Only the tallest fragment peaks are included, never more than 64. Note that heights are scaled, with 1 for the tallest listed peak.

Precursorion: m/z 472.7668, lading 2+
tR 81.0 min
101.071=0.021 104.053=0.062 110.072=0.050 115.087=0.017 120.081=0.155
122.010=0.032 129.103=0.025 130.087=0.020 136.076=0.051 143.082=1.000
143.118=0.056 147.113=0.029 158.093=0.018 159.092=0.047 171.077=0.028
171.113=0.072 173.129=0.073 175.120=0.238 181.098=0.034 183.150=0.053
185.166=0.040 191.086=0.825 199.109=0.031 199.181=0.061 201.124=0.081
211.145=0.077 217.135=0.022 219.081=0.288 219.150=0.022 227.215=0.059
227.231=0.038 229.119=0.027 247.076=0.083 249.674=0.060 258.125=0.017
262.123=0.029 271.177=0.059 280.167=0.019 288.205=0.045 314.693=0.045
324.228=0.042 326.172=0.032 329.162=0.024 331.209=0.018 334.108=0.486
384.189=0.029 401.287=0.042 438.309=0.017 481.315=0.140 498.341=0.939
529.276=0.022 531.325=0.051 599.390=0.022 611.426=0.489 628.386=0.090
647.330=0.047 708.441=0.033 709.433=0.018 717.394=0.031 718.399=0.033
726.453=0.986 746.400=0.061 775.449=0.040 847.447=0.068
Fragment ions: immonium M = 104.053 | y1-NH3 = 158.093 | y1 = 175.120 | internal LP-CO = 183.150 | a2 = 191.086 | internal DL-CO = 201.124 | internal LP = 211.145 | b2 = 219.081 | internal DL = 229.119 | internal MD = 247.076 | y4^2 = 249.674 | y2-NH3 = 271.177 | y2 = 288.205 | internal LPL = 324.228 | internal DLP = 326.172 | b3 = 334.108 | y3 = 401.287 | y4-NH3 = 481.315 | y4 = 498.341 | y5 = 611.426 | y6-H2O = 708.441 | y6-NH3 = 709.433 | y6 = 726.453
Call: SMDLPLLR (0.99)
Mods: none; Theoretical neutral mass: 943.5161 Da; Error: +3.1 ppm; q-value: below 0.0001; Source protein: Zgc:66455 (zgc:66455, Q7SXC1); Protein's organism: Danio rerio

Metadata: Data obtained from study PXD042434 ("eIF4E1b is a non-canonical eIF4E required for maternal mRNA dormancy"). The sample analysed here came from Danio rerio. Protease used: trypsin. Method used for fragmentation: HCD.